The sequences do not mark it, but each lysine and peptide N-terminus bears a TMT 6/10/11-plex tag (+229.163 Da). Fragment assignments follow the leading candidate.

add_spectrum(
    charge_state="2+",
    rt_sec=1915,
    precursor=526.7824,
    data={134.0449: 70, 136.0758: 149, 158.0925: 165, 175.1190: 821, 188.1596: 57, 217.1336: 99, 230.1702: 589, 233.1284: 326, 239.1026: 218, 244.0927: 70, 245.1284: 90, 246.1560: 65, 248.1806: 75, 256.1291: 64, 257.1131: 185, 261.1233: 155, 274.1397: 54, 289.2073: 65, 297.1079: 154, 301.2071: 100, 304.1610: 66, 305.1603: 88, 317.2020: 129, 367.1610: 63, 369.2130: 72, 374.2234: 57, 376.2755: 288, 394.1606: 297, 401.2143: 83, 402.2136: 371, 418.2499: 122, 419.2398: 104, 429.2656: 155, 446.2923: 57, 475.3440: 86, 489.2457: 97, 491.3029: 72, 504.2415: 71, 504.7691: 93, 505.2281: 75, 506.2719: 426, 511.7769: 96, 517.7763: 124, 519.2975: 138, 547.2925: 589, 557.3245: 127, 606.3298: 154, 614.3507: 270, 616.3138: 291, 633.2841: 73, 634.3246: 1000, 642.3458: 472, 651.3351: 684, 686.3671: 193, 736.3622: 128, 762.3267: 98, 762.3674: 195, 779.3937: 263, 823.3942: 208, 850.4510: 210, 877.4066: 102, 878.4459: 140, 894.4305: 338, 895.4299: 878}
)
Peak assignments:
mz,ion
634.3246,b4
175.1190,y1
230.1702,tag ion
547.2925,b3
506.2719,y4
402.2136,y3-NH3
616.3138,b4-H2O
850.4510,a6
158.0925,y1-NH3
606.3298,a4
878.4459,b6
519.2975,a3
317.2020,b1
736.3622,y6
517.7763,prec-H2O++
418.2499,b2
419.2398,y3
489.2457,y4-NH3
245.1284,y4-NH3++
305.1603,y2-NH3
289.2073,a1
Proposed peptide: STESPFR (95%)
Modifications: only the fixed ones
Monoisotopic mass: 1051.5501 Da
Intensity explained: 44%
Bonds covered: 5 of 6
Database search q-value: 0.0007
Residues whose order the peaks leave open: P5-F6

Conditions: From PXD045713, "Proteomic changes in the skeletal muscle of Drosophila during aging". The sample originates from Drosophila melanogaster. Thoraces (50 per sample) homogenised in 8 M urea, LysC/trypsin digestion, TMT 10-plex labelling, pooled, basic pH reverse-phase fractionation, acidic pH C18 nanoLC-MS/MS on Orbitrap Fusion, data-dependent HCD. The digestion used trypsin. Fragmentation by HCD; spectra measured on Orbitrap Fusion.